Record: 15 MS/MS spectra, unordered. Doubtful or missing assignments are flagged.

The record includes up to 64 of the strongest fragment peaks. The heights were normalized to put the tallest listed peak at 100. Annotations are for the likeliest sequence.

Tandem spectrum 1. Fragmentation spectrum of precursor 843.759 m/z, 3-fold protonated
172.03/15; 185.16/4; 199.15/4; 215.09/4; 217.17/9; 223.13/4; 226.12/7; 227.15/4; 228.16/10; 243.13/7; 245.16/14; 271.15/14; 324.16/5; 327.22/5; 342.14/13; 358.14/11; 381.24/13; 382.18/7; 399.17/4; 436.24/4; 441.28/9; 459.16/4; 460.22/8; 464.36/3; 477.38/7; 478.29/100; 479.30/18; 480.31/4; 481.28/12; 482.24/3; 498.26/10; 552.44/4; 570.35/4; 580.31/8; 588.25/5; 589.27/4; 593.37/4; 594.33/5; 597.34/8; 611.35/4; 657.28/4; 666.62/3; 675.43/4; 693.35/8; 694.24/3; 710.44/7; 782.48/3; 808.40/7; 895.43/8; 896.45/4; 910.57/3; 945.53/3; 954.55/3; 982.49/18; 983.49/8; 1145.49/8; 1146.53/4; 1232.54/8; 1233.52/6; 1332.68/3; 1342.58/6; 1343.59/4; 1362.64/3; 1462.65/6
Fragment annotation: y3 = 381.24, y4 = 478.29, y5 = 593.37, y7 = 808.40, y8 = 895.43, y9 = 982.49, y10 = 1145.49, y11 = 1232.54, y13 = 1462.65, y16^2 = 910.57, b2 = 172.03, b3 = 271.15, b4 = 399.17, b5 = 498.26, b6 = 597.34, b7 = 710.44, b9 = 954.55, y4-H2O = 460.22, b5-NH3 = 481.28, b6-NH3 = 580.31, a3 = 243.13, b7-NH3 or b13^2 = 693.35, y4 isotope = 479.30, b5-NH3 isotope = 482.24, y8 isotope = 896.45, y9 isotope = 983.49, y10 isotope = 1146.53, y11 isotope = 1233.52
Proposed peptides:
  GNVQVVIPFLTESYSSSQDPPEK[Label:13C(6)15N(2)] (high, 99%)
Molecular formula: C106[13C]6H173N25[15N]2O39

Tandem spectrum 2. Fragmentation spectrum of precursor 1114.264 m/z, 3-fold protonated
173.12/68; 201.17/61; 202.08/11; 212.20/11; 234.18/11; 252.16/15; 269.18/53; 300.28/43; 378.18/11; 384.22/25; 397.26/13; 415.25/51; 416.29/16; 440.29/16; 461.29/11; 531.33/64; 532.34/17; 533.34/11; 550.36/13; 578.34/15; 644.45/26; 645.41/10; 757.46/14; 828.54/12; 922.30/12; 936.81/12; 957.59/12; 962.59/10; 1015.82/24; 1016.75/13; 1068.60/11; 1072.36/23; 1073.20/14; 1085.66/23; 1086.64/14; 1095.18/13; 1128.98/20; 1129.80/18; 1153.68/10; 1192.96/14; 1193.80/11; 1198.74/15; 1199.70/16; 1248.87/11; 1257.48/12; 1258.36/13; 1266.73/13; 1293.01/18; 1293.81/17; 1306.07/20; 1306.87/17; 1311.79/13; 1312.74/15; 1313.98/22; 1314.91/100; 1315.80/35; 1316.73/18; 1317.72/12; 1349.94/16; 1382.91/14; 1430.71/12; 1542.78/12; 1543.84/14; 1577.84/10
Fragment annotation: y2 = 269.18, y3 = 384.22, y4 = 531.33, y5 = 644.45, y6 = 757.46, y7 = 828.54, y8 = 957.59, y9 = 1085.66, y10 = 1198.74, y11 = 1311.79, b2 = 201.17, b3 = 300.28, b4 = 415.25, b5 = 578.34, b10 = 1153.68, b11 = 1266.73, b17^2 = 1015.82, b18^2 = 1072.36, b19^2 = 1128.98, b20^2 = 1192.96, b21^2 = 1257.48, b22^2 = 1293.01, y2-NH3 = 252.16, y9-NH3 = 1068.60, y20-H2O^2 = 1199.70, b4-H2O = 397.26, a2 = 173.12, a5 = 550.36, b4 isotope = 416.29, y4 isotope = 532.34, y5 isotope = 645.41, y9 isotope = 1086.64
Proposed peptides:
  SIVDYK[Label:13C(6)15N(2)]PNLDLLEQQHQLIQEALIFDNK[Label:13C(6)15N(2)] (high, 99%)
Molecular formula: C138[13C]12H238N34[15N]4O47

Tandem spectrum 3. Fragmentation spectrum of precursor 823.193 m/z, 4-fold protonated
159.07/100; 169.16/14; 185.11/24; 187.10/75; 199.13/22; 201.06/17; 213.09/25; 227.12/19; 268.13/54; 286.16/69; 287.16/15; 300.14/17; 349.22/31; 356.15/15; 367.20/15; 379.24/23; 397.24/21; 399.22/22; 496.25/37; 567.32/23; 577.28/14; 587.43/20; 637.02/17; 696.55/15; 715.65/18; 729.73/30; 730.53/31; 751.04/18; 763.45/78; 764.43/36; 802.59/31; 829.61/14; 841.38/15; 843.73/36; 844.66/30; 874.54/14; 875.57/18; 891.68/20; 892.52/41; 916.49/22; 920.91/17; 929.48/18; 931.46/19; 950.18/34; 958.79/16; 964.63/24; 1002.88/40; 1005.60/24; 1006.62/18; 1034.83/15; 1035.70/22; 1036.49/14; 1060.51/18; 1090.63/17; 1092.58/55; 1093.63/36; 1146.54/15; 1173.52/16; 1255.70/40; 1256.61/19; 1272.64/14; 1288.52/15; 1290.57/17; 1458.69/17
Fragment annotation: y2 = 268.13, y3 = 397.24, y3^2 = 199.13, y4 = 496.25, y5 = 567.32, y7 = 763.45, y8 = 892.52, y9 = 1005.60, y10 = 1092.58, y11 = 1255.70, y12^2 = 696.55, y14^2 = 802.59, y16^2 = 916.49, y25^3 = 920.91, y26^3 = 964.63, b2 = 187.10, b3 = 286.16, b4 = 399.22, b10 = 1090.63, b14 = 1458.69, b14^2 = 729.73, b18^2 = 950.18, y3-H2O = 379.24, y8-H2O = 874.54, b2-H2O = 169.16, a2 = 159.07, b24^3 or y8-NH3 = 875.57, y7 isotope = 764.43, y9 isotope = 1006.62, y10 isotope = 1093.63, y11 isotope = 1256.61
Proposed peptides:
  SVVLMSHLGR[Label:13C(6)15N(4)]PDGVPMPDK[Label:13C(6)15N(2)]YSLEPVAVELK[Label:13C(6)15N(2)] (high, 99%)
Molecular formula: C128[13C]18H239N29[15N]8O43S2

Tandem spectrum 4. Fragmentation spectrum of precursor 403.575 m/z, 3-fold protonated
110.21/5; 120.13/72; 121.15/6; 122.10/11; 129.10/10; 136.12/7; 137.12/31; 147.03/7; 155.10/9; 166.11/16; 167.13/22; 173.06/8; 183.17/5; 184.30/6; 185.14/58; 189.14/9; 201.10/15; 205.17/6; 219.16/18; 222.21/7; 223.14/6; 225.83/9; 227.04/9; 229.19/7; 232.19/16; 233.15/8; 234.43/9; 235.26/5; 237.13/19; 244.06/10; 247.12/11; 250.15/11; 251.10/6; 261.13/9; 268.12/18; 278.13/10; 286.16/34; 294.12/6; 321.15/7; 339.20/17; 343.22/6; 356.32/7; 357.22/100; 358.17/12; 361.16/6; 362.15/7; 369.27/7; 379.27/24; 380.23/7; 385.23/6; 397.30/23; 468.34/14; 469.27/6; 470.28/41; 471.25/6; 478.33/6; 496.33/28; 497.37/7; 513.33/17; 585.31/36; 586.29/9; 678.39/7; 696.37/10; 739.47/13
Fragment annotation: y1 = 185.14, y2 = 286.16, y3 = 357.22, y4 = 470.28, y5 = 585.31, b2 = 250.15, b3 = 397.30, b4 = 496.33, b6 = 739.47, y1-H2O = 167.13, y2-H2O = 268.12, y3-H2O = 339.20, y6-NH3 = 696.37, b2-H2O = 232.19, b3-H2O = 379.27, b4-H2O = 478.33, a2 = 222.21, a3 = 369.27, a4 = 468.34, imm(F) = 120.13, y3 isotope = 358.17, b4 isotope = 497.37, y5 isotope = 586.29
Proposed peptides:
  K[Label:13C(6)15N(2)]LFVQDLATR[Label:13C(6)15N(4)] (high, 99%)
Molecular formula: C42[13C]12H91N9[15N]6O15

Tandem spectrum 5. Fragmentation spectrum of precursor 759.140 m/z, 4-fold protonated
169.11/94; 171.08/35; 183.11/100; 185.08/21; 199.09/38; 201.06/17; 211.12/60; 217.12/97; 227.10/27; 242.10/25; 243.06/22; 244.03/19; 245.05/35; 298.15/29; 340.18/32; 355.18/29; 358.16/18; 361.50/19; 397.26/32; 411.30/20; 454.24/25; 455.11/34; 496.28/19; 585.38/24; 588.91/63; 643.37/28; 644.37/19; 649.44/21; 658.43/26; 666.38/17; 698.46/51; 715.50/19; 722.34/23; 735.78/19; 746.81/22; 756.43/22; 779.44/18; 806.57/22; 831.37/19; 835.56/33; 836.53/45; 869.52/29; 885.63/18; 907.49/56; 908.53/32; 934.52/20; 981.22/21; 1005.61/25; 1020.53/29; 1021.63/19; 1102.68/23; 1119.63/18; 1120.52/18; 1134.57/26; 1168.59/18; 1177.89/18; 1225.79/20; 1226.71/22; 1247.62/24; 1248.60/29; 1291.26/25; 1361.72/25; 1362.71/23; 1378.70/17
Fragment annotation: y2 = 242.10, y3 = 355.18, y4 = 454.24, y5 = 585.38, y6 = 722.34, y7^2 = 397.26, y9 = 1020.53, y10 = 1119.63, y11 = 1248.60, y12 = 1361.72, y14^2 = 806.57, y17^2 = 981.22, y19^2 = 1102.68, y20^2 = 1168.59, y21^2 = 1225.79, b2 = 245.05, b4 = 455.11, b14^2 = 836.53, b2-H2O = 227.10, a2 = 217.12, y8 or y16^2 = 907.49, y9 isotope = 1021.63, y12 isotope = 1362.71
Proposed peptides:
  IMPLEDMNEFTTHILEVINAHMVLSK[Label:13C(6)15N(2)] (high, 99%)
Molecular formula: C128[13C]6H217N31[15N]2O40S3

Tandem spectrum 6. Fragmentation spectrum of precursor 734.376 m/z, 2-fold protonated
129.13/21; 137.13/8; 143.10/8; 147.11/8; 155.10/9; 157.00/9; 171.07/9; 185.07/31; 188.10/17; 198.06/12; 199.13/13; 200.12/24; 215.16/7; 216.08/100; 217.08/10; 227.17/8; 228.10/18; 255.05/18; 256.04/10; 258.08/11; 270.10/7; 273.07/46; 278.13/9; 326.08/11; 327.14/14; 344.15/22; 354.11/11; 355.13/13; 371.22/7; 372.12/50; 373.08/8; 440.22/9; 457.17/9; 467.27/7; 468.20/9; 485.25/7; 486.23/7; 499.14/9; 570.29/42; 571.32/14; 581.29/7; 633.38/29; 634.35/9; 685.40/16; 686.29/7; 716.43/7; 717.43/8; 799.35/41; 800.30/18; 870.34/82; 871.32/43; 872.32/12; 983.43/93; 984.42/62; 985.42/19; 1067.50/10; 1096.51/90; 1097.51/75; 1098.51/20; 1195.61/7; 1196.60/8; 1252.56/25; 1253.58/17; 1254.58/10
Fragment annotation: y1 = 185.07, y4 = 499.14, y5 = 570.29, y6 = 685.40, y7 = 799.35, y8 = 870.34, y9 = 983.43, y10 = 1096.51, y11 = 1195.61, y12 = 1252.56, b2 = 216.08, b3 = 273.07, b4 = 372.12, b5 = 485.25, b2-H2O = 198.06, b2-NH3 = 199.13, b3-H2O = 255.05, b4-H2O = 354.11, b4-NH3 = 355.13, b5-H2O = 467.27, b5-NH3 = 468.20, b6-NH3 = 581.29, a2 = 188.10, a4 = 344.15, a5 = 457.17, b4 isotope = 373.08, y5 isotope = 571.32, y6 isotope = 686.29, y7 isotope = 800.30, y8 isotope = 871.32, y9 isotope = 984.42, y10 isotope = 1097.51, y12 isotope = 1253.58
Proposed peptides:
  NTGVILANDANAER[Label:13C(6)15N(4)] (high, 99%)
Molecular formula: C53[13C]6H100N16[15N]4O23

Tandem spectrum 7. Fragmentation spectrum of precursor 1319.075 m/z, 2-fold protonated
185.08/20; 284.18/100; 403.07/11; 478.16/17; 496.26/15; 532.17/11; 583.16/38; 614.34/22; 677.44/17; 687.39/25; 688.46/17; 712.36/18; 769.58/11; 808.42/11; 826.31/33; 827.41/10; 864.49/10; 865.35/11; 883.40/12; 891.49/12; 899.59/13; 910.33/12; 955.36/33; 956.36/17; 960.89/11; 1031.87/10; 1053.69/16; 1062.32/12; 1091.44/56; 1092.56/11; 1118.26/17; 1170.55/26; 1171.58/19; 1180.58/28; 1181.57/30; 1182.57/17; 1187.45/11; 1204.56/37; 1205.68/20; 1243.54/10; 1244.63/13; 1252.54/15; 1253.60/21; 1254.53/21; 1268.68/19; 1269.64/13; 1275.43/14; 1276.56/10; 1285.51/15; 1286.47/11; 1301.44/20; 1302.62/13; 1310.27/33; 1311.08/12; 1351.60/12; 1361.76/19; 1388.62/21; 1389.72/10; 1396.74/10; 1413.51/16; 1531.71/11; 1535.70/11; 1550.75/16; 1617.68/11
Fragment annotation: y1 = 185.08, y2 = 284.18, y4 = 496.26, y5 = 583.16, y6 = 712.36, y7 = 826.31, y8 = 955.36, y9 = 1091.44, y10 = 1204.56, y12 = 1388.62, y14 = 1617.68, y18^2 = 1053.69, y22^2 = 1268.68, b4 = 403.07, b5 = 532.17, y4-H2O = 478.16, y10-NH3 = 1187.45, p-H2O^2 = 1310.27, y7 isotope = 827.41, y8 isotope = 956.36, y9 isotope = 1092.56, y10 isotope = 1205.68, y12 isotope = 1389.72
Proposed peptides:
  TGEDEDEEDNDALLK[Label:13C(6)15N(2)]ENESPDVR[Label:13C(6)15N(4)] (high, 99%)
Molecular formula: C92[13C]12H163N23[15N]6O50

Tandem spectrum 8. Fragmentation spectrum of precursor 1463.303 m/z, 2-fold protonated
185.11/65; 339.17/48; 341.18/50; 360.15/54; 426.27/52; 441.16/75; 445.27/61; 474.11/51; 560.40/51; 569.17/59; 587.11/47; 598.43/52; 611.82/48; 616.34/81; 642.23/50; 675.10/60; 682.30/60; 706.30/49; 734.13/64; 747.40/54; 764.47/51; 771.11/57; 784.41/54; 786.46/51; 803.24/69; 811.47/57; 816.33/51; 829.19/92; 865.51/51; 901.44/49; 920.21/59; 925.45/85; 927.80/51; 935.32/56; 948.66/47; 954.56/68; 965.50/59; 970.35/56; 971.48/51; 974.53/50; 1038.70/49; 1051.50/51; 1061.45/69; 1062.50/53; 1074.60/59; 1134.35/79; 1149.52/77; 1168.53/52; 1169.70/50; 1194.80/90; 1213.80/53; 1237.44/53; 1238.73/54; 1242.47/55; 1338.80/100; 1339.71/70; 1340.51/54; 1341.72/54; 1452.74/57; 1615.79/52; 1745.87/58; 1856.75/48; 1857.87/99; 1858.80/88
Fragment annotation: none made
Proposed peptides: no peptide assigned

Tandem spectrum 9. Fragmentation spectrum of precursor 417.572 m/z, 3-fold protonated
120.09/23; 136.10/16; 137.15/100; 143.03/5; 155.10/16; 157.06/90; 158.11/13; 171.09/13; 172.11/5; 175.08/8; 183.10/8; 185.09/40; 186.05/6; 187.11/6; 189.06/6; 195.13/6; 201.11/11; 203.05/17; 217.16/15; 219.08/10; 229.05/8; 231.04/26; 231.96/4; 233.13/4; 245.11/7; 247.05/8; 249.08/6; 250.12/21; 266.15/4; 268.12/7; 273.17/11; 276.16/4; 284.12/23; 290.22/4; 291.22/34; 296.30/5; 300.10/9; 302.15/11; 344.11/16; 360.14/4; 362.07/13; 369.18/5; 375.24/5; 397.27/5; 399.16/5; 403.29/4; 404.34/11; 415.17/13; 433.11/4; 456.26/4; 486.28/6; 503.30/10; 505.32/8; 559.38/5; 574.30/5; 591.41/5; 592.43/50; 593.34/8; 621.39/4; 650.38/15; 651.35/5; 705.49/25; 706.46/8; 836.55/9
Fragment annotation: y1 = 155.10, y2 = 291.22, y3 = 404.34, y4 = 505.32, y5 = 592.43, y6 = 705.49, y7 = 836.55, b2 = 185.09, b3 = 300.10, b4 = 415.17, y1-H2O = 137.15, y2-H2O = 273.17, a2 = 157.06, y5 isotope = 593.34, y6 isotope = 706.46
Proposed peptides:
  ALDDMISTLK[Label:13C(6)15N(2)]K[Label:13C(6)15N(2)] (high, 99%)
Molecular formula: C41[13C]12H95N9[15N]4O18S

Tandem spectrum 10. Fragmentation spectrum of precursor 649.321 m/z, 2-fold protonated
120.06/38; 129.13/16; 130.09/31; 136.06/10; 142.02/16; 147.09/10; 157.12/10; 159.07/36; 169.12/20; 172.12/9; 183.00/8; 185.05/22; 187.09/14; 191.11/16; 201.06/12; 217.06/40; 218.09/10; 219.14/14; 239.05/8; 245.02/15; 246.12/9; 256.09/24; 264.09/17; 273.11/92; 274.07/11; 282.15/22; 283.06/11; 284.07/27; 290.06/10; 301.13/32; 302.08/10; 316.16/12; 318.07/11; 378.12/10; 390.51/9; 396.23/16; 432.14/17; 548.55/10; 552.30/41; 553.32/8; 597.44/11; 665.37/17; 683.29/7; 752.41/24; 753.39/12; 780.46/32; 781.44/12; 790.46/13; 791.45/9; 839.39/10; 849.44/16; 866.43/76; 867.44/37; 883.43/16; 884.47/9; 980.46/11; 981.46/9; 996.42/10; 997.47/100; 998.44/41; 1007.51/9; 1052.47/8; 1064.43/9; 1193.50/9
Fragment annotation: y1 = 185.05, y2 = 282.15, y3 = 396.23, y5 = 552.30, y6 = 665.37, y7 = 752.41, y8 = 866.43, y9 = 997.47, b2 = 301.13, b3 = 432.14, y2-H2O = 264.09, y3-H2O = 378.12, y8-NH3 = 849.44, y9-NH3 = 980.46, b2-NH3 = 284.07, a2 = 273.11, imm(W) = 159.07, y5 isotope = 553.32, y7 isotope = 753.39, y8 isotope = 867.44, y9 isotope = 998.44
Proposed peptides:
  NWMNSLGVNPR[Label:13C(6)15N(4)] (high, 99%)
Molecular formula: C49[13C]6H86N14[15N]4O16S

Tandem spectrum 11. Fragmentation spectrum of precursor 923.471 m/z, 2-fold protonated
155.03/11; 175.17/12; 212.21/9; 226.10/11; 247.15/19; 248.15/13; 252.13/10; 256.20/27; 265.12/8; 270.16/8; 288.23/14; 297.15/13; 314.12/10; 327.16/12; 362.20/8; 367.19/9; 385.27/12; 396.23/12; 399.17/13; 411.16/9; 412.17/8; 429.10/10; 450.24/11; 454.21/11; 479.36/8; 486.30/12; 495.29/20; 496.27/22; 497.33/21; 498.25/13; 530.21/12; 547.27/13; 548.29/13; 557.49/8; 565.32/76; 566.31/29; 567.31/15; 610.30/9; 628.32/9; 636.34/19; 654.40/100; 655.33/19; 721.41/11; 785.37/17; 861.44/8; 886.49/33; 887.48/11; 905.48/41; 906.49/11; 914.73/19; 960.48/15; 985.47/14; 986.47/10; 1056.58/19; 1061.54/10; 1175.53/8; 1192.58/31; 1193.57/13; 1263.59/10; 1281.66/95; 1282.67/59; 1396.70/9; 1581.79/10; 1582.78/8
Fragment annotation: y1 = 155.03, y2 = 256.20, y3 = 385.27, y4 = 486.30, y5 = 557.49, y6 = 654.40, y7 = 785.37, y8 = 886.49, y9 = 985.47, y10 = 1056.58, y12 = 1281.66, y13 = 1396.70, y15 = 1581.79, b2 = 265.12, b4 = 450.24, b5 = 565.32, b8 = 861.44, b9 = 960.48, b10 = 1061.54, b11 = 1192.58, y3-H2O = 367.19, y6-H2O = 636.34, b2-H2O = 247.15, b3-NH3 = 362.20, b5-H2O = 547.27, b11-NH3 = 1175.53, p-H2O^2 = 914.73, b5 isotope = 566.31, y6 isotope = 655.33, y8 isotope = 887.48, y9 isotope = 986.47, b11 isotope = 1193.57, y12 isotope = 1282.67, y15 isotope = 1582.78
Proposed peptides:
  K[Label:13C(6)15N(2)]QNADPQAVTMPATETK[Label:13C(6)15N(2)] (high, 99%)
Molecular formula: C64[13C]12H128N18[15N]4O28S

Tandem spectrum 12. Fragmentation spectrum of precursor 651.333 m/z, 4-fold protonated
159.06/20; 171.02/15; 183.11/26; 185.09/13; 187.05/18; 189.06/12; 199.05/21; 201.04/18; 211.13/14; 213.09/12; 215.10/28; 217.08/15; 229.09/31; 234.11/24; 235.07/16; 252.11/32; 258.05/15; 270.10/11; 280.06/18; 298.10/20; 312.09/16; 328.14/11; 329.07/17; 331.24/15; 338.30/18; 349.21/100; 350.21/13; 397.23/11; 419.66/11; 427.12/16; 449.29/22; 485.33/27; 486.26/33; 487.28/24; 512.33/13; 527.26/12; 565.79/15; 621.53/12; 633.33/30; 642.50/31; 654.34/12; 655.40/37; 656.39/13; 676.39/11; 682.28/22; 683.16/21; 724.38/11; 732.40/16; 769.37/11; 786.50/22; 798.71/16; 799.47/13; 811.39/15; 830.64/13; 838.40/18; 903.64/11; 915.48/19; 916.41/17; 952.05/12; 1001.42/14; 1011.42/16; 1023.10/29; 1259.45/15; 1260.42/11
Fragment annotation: none made
Proposed peptides: unknown

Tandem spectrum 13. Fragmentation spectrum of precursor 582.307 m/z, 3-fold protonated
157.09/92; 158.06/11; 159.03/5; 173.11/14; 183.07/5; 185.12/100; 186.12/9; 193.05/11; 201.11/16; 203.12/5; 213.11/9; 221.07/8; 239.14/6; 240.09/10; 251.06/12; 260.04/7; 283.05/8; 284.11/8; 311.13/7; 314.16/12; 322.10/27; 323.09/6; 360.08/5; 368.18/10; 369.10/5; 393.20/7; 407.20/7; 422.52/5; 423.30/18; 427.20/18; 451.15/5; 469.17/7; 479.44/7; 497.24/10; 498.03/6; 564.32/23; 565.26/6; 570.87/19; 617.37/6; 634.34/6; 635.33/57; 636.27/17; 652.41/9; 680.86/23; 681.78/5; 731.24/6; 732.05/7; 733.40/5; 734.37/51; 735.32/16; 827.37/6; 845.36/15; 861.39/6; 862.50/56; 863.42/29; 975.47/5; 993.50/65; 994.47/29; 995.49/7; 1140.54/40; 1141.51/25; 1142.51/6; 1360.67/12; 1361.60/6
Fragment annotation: y2 = 314.16, y3 = 427.20, y4 = 564.32, y5 = 635.33, y6 = 734.37, y7 = 862.50, y8 = 993.50, y9 = 1140.54, y9^2 = 570.87, y10^2 = 652.41, y11 = 1360.67, y11^2 = 680.86, y12^2 = 731.24, b3 = 284.11, y5-H2O = 617.37, y8-H2O = 975.47, a2 = 157.09, y1 or b2 = 185.12, y8^2 or b9-H2O^2 = 497.24, y4 isotope = 565.26, y5 isotope = 636.27, y6 isotope = 735.32, y7 isotope = 863.42, y8 isotope = 994.47, y9 isotope = 1141.51, y11 isotope = 1361.60
Proposed peptides:
  ALVTGYFMQVAHLER[Label:13C(6)15N(4)] (high, 99%)
Molecular formula: C73[13C]6H123N17[15N]4O21S

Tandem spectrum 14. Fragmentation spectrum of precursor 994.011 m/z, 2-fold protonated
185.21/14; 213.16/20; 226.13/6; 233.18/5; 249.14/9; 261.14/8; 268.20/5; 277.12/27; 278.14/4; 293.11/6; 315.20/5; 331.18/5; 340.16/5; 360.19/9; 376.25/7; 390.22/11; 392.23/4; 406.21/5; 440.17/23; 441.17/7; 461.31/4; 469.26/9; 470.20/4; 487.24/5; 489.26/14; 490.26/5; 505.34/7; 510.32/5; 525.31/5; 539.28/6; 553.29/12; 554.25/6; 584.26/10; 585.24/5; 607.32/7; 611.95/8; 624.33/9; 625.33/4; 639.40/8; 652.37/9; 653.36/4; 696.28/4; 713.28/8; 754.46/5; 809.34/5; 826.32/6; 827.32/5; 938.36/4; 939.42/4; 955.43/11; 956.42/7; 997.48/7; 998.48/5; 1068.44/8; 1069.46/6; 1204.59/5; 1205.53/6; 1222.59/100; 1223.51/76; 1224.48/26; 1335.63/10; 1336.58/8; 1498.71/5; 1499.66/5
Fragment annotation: y2 = 268.20, y4 = 510.32, y5 = 639.40, y6 = 754.46, y8 = 997.48, y10 = 1222.59, y10^2 = 611.95, y11 = 1335.63, y12 = 1498.71, b2 = 213.16, b3 = 360.19, b4 = 489.26, b5 = 652.37, y10-H2O = 1204.59, a2 = 185.21, a4 = 461.31, a5 = 624.33, b4 isotope = 490.26, b5 isotope = 653.36, y8 isotope = 998.48, y10 isotope = 1223.51, y11 isotope = 1336.58, y12 isotope = 1499.66
Proposed peptides:
  VLFEYIPQNEDELELK[Label:13C(6)15N(2)] (high, 99%)
Molecular formula: C85[13C]6H139N17[15N]2O30

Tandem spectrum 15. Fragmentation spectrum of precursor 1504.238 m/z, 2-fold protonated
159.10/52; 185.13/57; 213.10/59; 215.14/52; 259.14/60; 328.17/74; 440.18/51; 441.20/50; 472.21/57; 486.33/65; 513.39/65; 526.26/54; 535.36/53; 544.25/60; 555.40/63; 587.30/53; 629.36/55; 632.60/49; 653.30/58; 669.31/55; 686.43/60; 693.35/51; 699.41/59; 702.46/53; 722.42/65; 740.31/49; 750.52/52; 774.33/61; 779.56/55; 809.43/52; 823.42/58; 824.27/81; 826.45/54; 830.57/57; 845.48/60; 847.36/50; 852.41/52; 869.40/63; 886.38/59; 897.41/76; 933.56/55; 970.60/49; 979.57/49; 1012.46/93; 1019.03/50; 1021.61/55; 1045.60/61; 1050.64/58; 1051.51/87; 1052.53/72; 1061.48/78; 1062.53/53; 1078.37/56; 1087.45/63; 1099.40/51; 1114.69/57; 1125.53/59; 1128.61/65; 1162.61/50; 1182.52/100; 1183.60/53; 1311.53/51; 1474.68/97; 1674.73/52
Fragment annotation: none made
Proposed peptides: unidentified

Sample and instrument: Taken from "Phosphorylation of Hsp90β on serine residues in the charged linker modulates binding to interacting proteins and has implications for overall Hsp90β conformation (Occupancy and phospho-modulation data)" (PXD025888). The analysed material came from Homo sapiens. Spectra from Orbitrap Fusion. The fragment scans are low resolution (about ±0.5 m/z).